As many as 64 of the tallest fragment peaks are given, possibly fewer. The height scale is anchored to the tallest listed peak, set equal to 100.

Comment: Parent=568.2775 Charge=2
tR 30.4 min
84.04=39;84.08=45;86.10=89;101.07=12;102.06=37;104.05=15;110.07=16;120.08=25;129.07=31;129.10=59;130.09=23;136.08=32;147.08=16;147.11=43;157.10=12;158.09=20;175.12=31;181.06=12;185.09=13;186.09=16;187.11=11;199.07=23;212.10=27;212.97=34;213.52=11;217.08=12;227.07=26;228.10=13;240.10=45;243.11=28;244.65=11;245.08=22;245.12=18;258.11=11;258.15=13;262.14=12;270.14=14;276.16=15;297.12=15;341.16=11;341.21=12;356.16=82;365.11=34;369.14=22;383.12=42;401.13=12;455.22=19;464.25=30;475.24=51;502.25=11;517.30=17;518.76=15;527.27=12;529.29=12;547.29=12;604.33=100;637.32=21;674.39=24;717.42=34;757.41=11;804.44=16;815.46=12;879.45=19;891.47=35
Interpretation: EDSSLSLQEK (high, 99%)
Modified residues: none | Molecular formula: C46H78N12O21 | Backbone bonds with an ion: 7 of 9 | Source protein: Ras GTPase-activating-like protein IQGAP1 (IQGAP1, A0A3Q1MIB0) | Position in protein: 1446-1455 | Protein's organism: Bos taurus | Observed mass: 1134.540 Da | Order taken from the database: E1-D2, L7-Q8
Peak annotations:
m/z 147.11: y1 +K
m/z 276.16: y2 +E
m/z 517.30: y4 +LQ
m/z 604.33: y5 +S
m/z 717.42: y6 +L
m/z 804.44: y7 +S
m/z 891.47: y8 +S
m/z 245.08: b2 +ED
m/z 129.10: y1-18
m/z 130.09: y1-17
m/z 258.15: y2-18
m/z 227.07: b2-18
m/z 401.13: b4-18
m/z 102.06: a1
m/z 217.08: a2
m/z 84.04: E-18 immonium
m/z 84.08: K-17 immonium
m/z 86.10: L/I immonium
m/z 101.07: Q immonium

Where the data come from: Taxonomy: Bos taurus. Sample conditions: strain: German Holstein; material: kidney cortex and medulla; medium: total mixed ration, 15% crude protein. Digestion: trypsin. Which instrument? Q Exactive HF.